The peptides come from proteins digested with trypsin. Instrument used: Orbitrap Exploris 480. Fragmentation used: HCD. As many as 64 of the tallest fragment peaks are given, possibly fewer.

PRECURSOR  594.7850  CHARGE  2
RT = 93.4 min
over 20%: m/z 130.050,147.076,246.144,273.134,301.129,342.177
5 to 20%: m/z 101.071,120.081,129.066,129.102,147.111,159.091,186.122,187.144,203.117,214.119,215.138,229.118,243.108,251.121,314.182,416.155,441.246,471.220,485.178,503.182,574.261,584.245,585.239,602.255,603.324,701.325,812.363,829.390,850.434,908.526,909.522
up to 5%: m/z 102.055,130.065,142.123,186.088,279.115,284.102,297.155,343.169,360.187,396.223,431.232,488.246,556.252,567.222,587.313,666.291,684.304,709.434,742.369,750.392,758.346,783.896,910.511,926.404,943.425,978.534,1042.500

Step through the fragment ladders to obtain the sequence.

Precursor record: m/z 594.7850 | charge 2+ | neutral mass 1187.555 Da.

We read the y series from the C-terminus, starting from water plus a proton (19.018):
y1 147.076: +128.058 = Q
y2 246.144: +99.068 = V
y3 360.187: +114.043 = N
y 488.246: +128.059 = tentatively Q, or A + G, order unknown
y 587.313: +99.067 = V
Subtract the last y ion from the whole peptide (MH+): 601.25 = a gap that this step does not resolve

Take a proton (1.007) as the start and read the b series from the N-terminus:
b2 301.129: +300.122 = tentatively H + Y, or N + W, order unknown
b3 416.155: +115.026 = D
b5 602.255: +186.100 = tentatively S + V, order unknown
b6 701.325: +99.070 = V
b7 758.346: +57.021 = G
b8 829.390: +71.044 = A
b9 943.425: +114.035 = N
b10 1042.500: +99.075 = V
Subtract the last b ion from the whole peptide (MH+, less water): 128.05 = Q

That gives [300.122 Da]D[186.100 Da]VGANVQ; these steps do not settle the rest.

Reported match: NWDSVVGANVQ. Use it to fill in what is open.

300.122: NW, 300.122 by calculation
186.100: SV, 186.100 by calculation
Its calculated mass is 1187.557 Da, and the precursor gives 1187.555.

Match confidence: 99%
Labelled peaks: 101.07 = immonium Q, 129.07 = y1-18, 130.05 = y1-17, 147.08 = y1, 159.09 = immonium W, 186.09 = int AN, 186.12 = int NV-28, 214.12 = int NV, 229.12 = y2-17, 243.11 = int GAN, 246.14 = y2, 273.13 = a2, 284.10 = b2-17, 301.13 = b2, 342.18 = y3-18, 360.19 = y3, 416.16 = b3, 471.22 = y5-17, 485.18 = b4-18, 488.25 = y5, 574.26 = a5, 584.25 = b5-18, 587.31 = y6, 602.26 = b5, 684.30 = b6-17, 701.33 = b6, 758.35 = b7, 812.36 = b8-17, 829.39 = b8, 926.40 = b9-17, 943.43 = b9, 1042.50 = b10